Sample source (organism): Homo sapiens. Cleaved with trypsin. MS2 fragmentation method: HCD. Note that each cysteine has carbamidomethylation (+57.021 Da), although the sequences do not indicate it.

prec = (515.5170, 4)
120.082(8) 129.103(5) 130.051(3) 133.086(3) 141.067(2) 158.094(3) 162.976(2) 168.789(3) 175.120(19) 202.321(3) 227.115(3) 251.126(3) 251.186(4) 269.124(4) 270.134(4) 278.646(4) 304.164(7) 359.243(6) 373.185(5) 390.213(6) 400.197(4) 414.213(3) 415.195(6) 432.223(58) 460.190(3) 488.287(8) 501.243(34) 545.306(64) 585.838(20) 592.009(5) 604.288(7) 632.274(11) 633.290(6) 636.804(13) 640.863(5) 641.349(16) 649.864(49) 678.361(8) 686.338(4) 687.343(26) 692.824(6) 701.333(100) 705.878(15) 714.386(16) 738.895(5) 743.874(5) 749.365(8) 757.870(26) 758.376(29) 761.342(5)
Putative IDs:
1. SREQMEQLRNELLQER	0.99
Calculated mass: 2058.0276 Da
Cleavages seen: 11 of 15
Taxon: Homo sapiens
Order not shown by the fragments: S1-E3, L8-N10
Annotated peaks:
120.082(8)[?] 129.103(5)[?] 130.051(3)[?] 133.086(3)[?] 141.067(2)[?] 158.094(3)[y1-NH3] 162.976(2)[?] 168.789(3)[?] 175.120(19)[y1] 202.321(3)[?] 227.115(3)[b2-NH3] 251.126(3)[b4++] 251.186(4)[?] 269.124(4)[?] 270.134(4)[?] 278.646(4)[?] 304.164(7)[y2] 359.243(6)[?] 373.185(5)[b3] 390.213(6)[?] 400.197(4)[int(RNE)] 414.213(3)[y3-H2O] 415.195(6)[y3-NH3] 432.223(58)[y3] 460.190(3)[?] 488.287(8)[?] 501.243(34)[b4] 545.306(64)[y4] 585.838(20)[y9++] 592.009(5)[?] 604.288(7)[a5] 632.274(11)[b5] 633.290(6)[?] 636.804(13)[b10++] 640.863(5)[y10-H2O++] 641.349(16)[y5-NH3] 649.864(49)[y10++] 678.361(8)[?] 686.338(4)[?] 687.343(26)[?] 692.824(6)[b11-NH3++] 701.333(100)[b11++] 705.878(15)[y11-NH3++] 714.386(16)[y11++] 738.895(5)[?] 743.874(5)[?] 749.365(8)[b12-NH3++] 757.870(26)[b12++] 758.376(29)[b12++ isotope] 761.342(5)[?]